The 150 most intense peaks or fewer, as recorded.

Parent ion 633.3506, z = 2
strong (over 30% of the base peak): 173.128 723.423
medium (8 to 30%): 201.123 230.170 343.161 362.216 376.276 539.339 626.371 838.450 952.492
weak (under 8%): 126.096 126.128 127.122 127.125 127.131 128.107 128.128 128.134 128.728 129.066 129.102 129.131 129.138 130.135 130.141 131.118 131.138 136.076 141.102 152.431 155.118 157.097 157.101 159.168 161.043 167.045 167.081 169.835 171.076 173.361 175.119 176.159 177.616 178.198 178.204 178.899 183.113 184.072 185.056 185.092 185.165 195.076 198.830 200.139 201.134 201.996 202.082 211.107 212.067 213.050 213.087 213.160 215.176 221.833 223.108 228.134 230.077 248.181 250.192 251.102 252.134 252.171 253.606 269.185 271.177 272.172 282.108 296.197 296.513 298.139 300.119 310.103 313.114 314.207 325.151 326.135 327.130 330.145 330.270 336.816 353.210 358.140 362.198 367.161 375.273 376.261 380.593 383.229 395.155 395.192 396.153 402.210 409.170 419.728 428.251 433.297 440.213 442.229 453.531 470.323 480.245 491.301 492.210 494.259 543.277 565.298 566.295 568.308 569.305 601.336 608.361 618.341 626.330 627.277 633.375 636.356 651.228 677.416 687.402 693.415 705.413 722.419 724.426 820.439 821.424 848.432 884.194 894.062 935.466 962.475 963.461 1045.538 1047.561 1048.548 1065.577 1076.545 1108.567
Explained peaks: 376.276 [y_1], 539.339 [y_2], 626.371 [y_3], 723.423 [y_4], 362.216 [y_4²⁺], 838.450 [y_5], 419.728 [y_5²⁺], 952.492 [y_6], 1065.577 [y_7], 201.123 [b_2], 314.207 [b_3], 428.251 [b_4], 543.277 [b_5], 608.361 [y_3-H2O], 705.413 [y_4-H2O], 353.210 [y_4-H2O²⁺], 820.439 [y_5-H2O], 821.424 [y_5-NH3], 935.466 [y_6-NH3], 1047.561 [y_7-H2O], 1048.548 [y_7-NH3], 183.113 [b_2-H2O], 296.197 [b_3-H2O], 173.128 [a_2], 157.097 [internal-PS-CO], 167.081 [internal-PS-H2O], 185.092 [internal-PS], 185.165 [internal-VI-CO], 200.139 [internal-IN-CO], 202.082 [internal-ND-CO], 213.087 [internal-DP], 213.160 [internal-VI], 223.108 [internal-SY-CO], 228.134 [internal-IN], 230.077 [internal-ND], 251.102 [internal-SY], 282.108 [internal-DPS-H2O], 300.119 [internal-DPS], 327.130 [internal-NDP], 343.161 [internal-IND], 440.213 [internal-INDP], 442.229 [internal-VIND], 136.076 [immonium Y], 230.170 [tag ion], 126.128 [tag reporter], 127.122 [tag reporter], 127.125 [tag reporter], 127.131 [tag reporter], 128.128 [tag reporter], 128.134 [tag reporter], 129.131 [tag reporter], 129.138 [tag reporter], 130.135 [tag reporter], 130.141 [tag reporter], 131.138 [tag reporter], 724.426 [y_4 iso1]
What it could be: {"TVINDPSYK[TMT6plex]": "confident"}
Modifications: a TMT 6/10/11-plex tag on K9
Chemical formula: C54[13C]4H93N12[15N]O18
Theoretical neutral mass: 1264.6866 Da
Mass error: +0.0 ppm
Explained intensity: 87%
Protein's organism: Mus musculus
Order taken from the database: T1-V2

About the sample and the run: This sample is of Mus musculus origin. Conditions of this sample: run type: fraction series; material: liver; genotype: Hlcs floxed; time: 24 h fasted; tmt mix: eGFP-injected control and iCre-injected Hlcs liver knockout; fraction: 11. Digest: trypsin. MS/MS on Orbitrap Fusion Lumos, fragmentation by HCD.